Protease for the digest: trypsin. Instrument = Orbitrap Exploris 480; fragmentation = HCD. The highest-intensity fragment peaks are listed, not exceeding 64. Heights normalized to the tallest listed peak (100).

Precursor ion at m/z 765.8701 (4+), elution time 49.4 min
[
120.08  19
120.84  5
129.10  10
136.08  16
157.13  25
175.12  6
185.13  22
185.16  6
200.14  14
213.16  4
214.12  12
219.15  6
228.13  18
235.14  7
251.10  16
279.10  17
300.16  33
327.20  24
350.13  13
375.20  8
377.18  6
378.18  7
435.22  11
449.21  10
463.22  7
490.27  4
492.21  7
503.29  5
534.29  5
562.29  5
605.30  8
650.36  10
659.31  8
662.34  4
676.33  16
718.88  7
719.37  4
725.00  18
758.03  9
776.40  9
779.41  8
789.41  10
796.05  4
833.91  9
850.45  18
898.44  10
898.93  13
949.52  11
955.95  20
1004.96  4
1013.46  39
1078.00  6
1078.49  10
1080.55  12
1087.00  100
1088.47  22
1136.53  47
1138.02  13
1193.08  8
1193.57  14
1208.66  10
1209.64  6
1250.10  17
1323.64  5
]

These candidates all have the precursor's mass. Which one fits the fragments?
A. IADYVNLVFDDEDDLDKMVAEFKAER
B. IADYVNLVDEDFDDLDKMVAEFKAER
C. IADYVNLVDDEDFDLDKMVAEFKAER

IADYVNLVFDDEDDLDKMVAEFKAER, listed as A.

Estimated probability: 0.99
Ion assignments: 120.08: immonium F, 136.08: immonium Y, 157.13: a2, 175.12: y1, 185.13: b2, 185.16: int(LV-CO), 200.14: int(KA), 213.16: int(LV), 214.12: int(VN), 228.13: int(NL), 251.10: int(DY-CO), 279.10: int(DY), 300.16: b3, 327.20: int(VNL), 350.13: int(ADY), 375.20: y3, 377.18: int(YVN), 435.22: a4, 449.21: int(ADYV), 463.22: b4, 490.27: int(YVNL), 503.29: y4, 534.29: a5, 562.29: b5, 650.36: y5, 659.31: b6-NH3, 662.34: y11++, 676.33: b6, 718.88: y12++, 725.00: y18+++, 758.03: y19+++, 776.40: y13++, 779.41: y6, 789.41: b7, 833.91: y14++, 850.45: y7, 898.44: y15++, 949.52: y8, 955.95: y16++, 1004.96: y17-NH3++, 1013.46: y17++, 1078.00: y18-H2O++, 1078.49: y18-NH3++, 1080.55: y9, 1087.00: y18++, 1136.53: y19++, 1193.08: y20++, 1208.66: y10, 1250.10: y21++